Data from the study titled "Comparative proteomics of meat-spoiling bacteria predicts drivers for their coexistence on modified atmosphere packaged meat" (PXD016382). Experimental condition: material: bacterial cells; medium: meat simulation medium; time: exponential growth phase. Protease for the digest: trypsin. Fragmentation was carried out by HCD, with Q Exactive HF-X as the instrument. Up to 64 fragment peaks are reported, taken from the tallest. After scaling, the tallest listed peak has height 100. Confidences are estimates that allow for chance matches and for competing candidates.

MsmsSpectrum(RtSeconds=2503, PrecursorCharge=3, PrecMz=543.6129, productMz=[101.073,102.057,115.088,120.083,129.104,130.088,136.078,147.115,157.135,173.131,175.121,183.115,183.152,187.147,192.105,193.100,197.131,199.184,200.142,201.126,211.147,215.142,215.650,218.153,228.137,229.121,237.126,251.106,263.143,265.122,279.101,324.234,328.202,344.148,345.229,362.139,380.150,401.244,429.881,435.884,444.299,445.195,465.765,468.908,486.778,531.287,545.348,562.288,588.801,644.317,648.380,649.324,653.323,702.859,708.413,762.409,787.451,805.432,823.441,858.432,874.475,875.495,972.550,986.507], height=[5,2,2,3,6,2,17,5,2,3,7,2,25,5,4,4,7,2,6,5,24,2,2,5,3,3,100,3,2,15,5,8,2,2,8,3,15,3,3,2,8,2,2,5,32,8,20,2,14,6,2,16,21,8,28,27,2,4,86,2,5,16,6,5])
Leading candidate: [Gln->pyro-Glu]-QIVEDMEKNEVRR
Estimated confidence: 0.90
Runners-up: none found
PTMs: cyclisation to pyroglutamate on the N-terminus; Calculated monoisotopic mass: 1627.7988 Da; Error: +11.1 ppm; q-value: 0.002; Protein: Polyribonucleotide nucleotidyltransferase (pnp, A0AAW9JXG9); Taxon: Carnobacterium maltaromaticum; Residues whose order the peaks leave open: Q1-I2, K8-E10, V11-R12
Fragment assignments: 175.121 y1, 215.650 y3²⁺, 401.244 y6²⁺, 465.765 y7²⁺, 531.287 y8²⁺, 588.801 y9²⁺, 653.323 y10²⁺, 435.884 y10³⁺, 702.859 y11²⁺, 468.908 y11³⁺, 644.317 y10-H2O²⁺, 197.131 a2, 101.073 imm. Q, 102.057 imm. E
Looks chimeric with: LPIISNTEAK, 2+, precursor 543.32. Ions: 147.115 y1, 211.147 b2, 218.153 y2, 324.234 b3, 562.288 y5, 649.324 y6, 762.409 y7, 875.495 y8, 972.550 y9